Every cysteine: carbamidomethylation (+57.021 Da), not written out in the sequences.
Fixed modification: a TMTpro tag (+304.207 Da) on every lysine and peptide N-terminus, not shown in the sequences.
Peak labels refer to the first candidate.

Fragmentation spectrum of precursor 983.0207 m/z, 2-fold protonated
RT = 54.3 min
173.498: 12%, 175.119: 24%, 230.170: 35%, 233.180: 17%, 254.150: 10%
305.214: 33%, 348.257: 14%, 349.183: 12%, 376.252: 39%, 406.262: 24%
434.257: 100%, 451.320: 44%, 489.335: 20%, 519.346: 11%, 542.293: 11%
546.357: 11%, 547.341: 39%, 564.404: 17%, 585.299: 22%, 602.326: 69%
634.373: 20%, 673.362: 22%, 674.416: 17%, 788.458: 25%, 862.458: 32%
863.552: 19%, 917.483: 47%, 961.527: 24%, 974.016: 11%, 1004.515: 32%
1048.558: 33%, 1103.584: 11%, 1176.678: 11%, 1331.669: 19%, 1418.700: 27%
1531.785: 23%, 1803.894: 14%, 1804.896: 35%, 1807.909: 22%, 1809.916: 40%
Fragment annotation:
y1: 175.119
y3: 349.183
y6: 602.326
y7: 673.362
y9: 917.483
y10: 1004.515
y11: 1103.584
y14: 1331.669
y15: 1418.700
y16: 1531.785
b1: 434.257
b2: 547.341
b3: 634.373
b6: 862.458
b7: 961.527
b8: 1048.558
y6-NH3: 585.299
a1: 406.262
a2: 519.346
precursor-H2O++: 974.016
internal PGV: 254.150
intact tag: 305.214
First choice: EISGGNVSPFAPGVSSR (very high)
Mods: only the fixed ones; Theoretical neutral mass: 1964.0288 Da; Precursor mass error: -1.0 ppm; Bonds covered: 10 of 16; Protein: HEAT repeat containing 5B (Heatr5b, A0ABK0LGW6); Residues: 1124-1140; Order not shown by the fragments: G4-N6, P9-F10, P12-V14

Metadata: The sample was prepared from Rattus norvegicus. Digestion: trypsin. Instrument used: Orbitrap Fusion. Fragmentation used: HCD.